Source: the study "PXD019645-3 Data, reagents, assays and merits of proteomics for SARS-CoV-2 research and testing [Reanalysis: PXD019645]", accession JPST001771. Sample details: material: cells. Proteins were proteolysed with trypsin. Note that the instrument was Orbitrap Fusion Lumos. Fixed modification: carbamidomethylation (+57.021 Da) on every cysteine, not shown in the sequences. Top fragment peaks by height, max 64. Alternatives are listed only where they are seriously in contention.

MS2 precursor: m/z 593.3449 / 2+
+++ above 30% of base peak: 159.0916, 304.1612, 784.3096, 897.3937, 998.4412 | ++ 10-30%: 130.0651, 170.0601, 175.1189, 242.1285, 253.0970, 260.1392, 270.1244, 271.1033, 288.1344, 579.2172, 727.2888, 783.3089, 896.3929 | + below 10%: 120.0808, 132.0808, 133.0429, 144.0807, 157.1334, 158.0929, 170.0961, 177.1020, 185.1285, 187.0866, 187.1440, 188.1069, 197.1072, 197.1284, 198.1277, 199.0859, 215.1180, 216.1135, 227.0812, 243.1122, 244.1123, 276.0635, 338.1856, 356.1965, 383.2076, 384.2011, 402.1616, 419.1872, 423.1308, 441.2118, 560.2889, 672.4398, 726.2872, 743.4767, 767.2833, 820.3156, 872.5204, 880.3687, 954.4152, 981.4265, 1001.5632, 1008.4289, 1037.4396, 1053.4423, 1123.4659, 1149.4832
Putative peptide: ALEEAGTILLR 0.90
PTMs: none
Bonds covered: 5 of 10
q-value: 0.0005
Measured neutral mass: 1184.675 Da
Order taken from the database: A1-L2, G6-L10
Fragment matches: 175.12 (y1) | 743.48 (y7) | 157.13 (a2) | 1001.56 (y9) | 672.44 (y6) | 872.52 (y8) | 185.13 (b2) | 158.09 (y1-NH3)